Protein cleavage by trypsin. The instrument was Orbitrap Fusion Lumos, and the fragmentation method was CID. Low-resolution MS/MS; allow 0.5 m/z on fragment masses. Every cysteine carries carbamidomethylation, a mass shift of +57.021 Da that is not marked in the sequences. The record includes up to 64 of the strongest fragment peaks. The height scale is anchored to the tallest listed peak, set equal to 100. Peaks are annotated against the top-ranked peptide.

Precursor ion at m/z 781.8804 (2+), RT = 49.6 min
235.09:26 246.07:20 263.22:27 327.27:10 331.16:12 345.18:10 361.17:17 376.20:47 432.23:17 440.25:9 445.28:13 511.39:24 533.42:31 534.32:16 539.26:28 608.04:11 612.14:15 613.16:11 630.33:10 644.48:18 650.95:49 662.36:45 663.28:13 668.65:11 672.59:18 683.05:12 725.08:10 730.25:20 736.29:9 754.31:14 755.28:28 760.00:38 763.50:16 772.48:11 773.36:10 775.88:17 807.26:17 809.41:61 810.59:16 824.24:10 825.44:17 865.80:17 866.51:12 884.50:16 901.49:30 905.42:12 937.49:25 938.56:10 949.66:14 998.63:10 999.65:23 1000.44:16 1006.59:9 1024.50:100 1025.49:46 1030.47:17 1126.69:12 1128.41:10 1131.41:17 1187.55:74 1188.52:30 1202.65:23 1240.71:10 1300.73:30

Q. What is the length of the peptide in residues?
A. Length: 13 residues.

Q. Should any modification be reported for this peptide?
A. None.

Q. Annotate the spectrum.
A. 246.07 y2 +AR; 361.17 y3 +D; 432.23 y4 +A; 533.42 y5 +T; 662.36 y6 +E; 809.41 y7 +F; 937.49 y8 +Q; 1024.50 y9 +S; 1187.55 y10 +Y; 1300.73 y11 +L; 650.95 y11^2+; 263.22 b2 +VY; 376.20 b3 +L; 539.26 b4 +Y; 754.31 b6 +SQ; 901.49 b7 +F; 1030.47 b8 +E; 1202.65 b10 +TA; 884.50 b7-NH3; 235.09 a2; 511.39 a4; 663.28 y6 isotope; 810.59 y7 isotope; 938.56 y8 isotope; 1025.49 y9 isotope; 1188.52 y10 isotope

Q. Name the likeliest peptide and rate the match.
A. VYLYSQFETADAR (high, 99%)

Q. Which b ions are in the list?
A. b2, b3, b4, b6, b7, b8 and b10.

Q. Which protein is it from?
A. Aminopeptidase N (L860_02680, A0A9X5R413), residues 127 to 139.